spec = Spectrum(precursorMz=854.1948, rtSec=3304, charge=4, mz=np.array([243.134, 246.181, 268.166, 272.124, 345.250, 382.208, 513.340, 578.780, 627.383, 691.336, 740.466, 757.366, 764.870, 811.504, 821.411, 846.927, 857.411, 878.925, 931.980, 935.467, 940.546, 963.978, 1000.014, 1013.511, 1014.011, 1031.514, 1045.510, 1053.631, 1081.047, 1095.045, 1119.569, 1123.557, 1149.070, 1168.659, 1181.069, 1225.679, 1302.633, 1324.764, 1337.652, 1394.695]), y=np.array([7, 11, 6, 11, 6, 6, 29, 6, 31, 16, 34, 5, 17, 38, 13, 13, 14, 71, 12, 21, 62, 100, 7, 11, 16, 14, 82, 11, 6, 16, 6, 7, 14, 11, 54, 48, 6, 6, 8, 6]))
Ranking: {"RLQM[Oxidation]PDRENPGAFIDIGYVGDIEAINPAVVK": "99%"}
Modifications: oxidation on M4; Calculated monoisotopic mass: 3412.7449 Da; Error: +1.5 ppm; Bonds covered: 19 of 30; Protein match: Acetylglutamate kinase (argB, Q0KF61); Protein positions: 148-178
Peaks accounted for: 246.18 [y2]; 345.25 [y3]; 513.34 [y5]; 627.38 [y6]; 740.47 [y7]; 811.50 [y8]; 940.55 [y9]; 1053.63 [y10]; 1168.66 [y11]; 1225.68 [y12]; 757.37 [b6]; 578.78 [b9++]; 691.34 [b12++]; 764.87 [b13++]; 821.41 [b14++]; 878.93 [b15++]; 935.47 [b16++]; 963.98 [b17++]; 1045.51 [b18++]; 1095.05 [b19++]; 1123.56 [b20++]; 1181.07 [b21++]; 1337.65 [b24++]; 243.13 [int. IE]; 268.17 [int. PAV]; 272.12 [int. VGD]; 382.21 [int. NPAV]

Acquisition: Source organism: Cupriavidus necator H16. Recorded for this sample: strain: H16 (DSM 428); genome: GCA_000009285.2; material: whole cells; setting: chemostat steady state; medium: minimal medium, ammonium limitation (fructose carbon source); dilution rate: 0.25 per hour. For digestion, trypsin was used. These are HCD spectra acquired on Q Exactive HF.